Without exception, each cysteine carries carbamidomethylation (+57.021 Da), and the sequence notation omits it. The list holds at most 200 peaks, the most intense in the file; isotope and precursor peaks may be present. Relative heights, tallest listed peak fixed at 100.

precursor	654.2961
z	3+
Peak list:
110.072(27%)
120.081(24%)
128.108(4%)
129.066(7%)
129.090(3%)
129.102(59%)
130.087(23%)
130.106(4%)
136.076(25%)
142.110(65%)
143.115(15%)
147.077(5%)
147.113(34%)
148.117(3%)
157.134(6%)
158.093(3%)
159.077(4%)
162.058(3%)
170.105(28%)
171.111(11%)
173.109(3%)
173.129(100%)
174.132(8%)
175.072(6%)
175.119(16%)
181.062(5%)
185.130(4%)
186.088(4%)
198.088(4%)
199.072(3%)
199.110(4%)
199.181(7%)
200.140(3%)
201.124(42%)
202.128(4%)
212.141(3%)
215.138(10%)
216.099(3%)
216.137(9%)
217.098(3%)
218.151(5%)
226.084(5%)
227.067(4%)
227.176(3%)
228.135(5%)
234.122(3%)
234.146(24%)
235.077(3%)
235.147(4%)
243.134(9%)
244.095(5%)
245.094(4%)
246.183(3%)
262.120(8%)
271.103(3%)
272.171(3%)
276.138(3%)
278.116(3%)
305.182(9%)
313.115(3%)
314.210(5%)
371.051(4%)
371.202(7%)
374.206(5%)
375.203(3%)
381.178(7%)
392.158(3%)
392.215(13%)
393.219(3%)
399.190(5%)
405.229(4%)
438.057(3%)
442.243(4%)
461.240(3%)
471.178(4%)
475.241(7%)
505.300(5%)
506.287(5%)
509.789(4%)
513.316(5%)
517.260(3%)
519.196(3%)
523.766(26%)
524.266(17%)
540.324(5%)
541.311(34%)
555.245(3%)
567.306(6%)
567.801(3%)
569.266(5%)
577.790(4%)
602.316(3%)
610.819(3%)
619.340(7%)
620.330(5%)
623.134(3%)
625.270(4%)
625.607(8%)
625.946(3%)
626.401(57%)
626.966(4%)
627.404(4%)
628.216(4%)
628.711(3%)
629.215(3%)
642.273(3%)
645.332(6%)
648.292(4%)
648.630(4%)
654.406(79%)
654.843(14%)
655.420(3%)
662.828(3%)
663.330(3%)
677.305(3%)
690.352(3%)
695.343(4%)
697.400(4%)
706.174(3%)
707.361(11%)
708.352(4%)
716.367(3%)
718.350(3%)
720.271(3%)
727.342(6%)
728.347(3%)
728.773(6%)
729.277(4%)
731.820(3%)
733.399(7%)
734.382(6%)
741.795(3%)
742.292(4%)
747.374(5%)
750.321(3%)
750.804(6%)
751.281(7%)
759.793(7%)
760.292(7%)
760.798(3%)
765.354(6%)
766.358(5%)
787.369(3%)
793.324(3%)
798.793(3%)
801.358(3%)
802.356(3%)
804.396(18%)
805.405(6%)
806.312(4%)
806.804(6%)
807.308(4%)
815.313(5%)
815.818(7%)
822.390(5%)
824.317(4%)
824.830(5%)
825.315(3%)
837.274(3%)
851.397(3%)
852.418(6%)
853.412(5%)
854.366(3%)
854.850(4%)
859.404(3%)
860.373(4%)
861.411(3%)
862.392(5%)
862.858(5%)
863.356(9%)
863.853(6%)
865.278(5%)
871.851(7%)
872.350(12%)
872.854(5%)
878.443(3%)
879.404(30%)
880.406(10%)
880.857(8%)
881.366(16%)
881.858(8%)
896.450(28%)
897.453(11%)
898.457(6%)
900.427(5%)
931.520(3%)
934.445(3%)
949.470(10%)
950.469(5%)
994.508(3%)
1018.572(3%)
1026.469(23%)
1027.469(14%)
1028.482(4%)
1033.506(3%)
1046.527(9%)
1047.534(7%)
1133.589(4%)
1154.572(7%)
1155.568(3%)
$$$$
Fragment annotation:
mz,ion
175.119,y1
405.229,y3
506.287,y4
620.330,y5
707.361,y6
822.390,y7
879.404,y8
1026.469,y9
1154.572,y10
577.790,y10^2
859.404,y15^2
244.095,b2
158.093,y1-17
602.316,y5-18
861.411,y8-18
862.392,y8-17
569.266,y10-17^2
226.084,b2-18
227.067,b2-17
313.115,b3-18
555.245,b5-18
642.273,b6-18
216.099,a2
648.292,precursor-18^3
120.081,F immonium
648.630,precursor-18^3 isotope
880.406,y8 isotope
1027.469,y9 isotope
1155.568,y10 isotope
Interpretation: QDSLESM(ox)KFGDSNTVMR, fairly high
Modifications: oxidation on M7
Calculated mass: 1959.8666 Da
Precursor error: -0.1 ppm
Share of listed intensity explained: 13%
Neutral mass: 1959.866 Da
Residues whose order the peaks leave open: Q1-D2, S3-M7, V15-M16

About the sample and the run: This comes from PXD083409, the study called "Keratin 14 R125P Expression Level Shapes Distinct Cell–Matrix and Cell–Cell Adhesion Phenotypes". The sample was taken from Homo sapiens. The sample: material: integrin adhesion complexes from keratinocytes; time: 72 h culture; extract: DTBP-crosslinked integrin adhesion complex isolation, in-gel trypsin digestion. Protein cleavage by trypsin. The mass spectrometer was Q Exactive HF.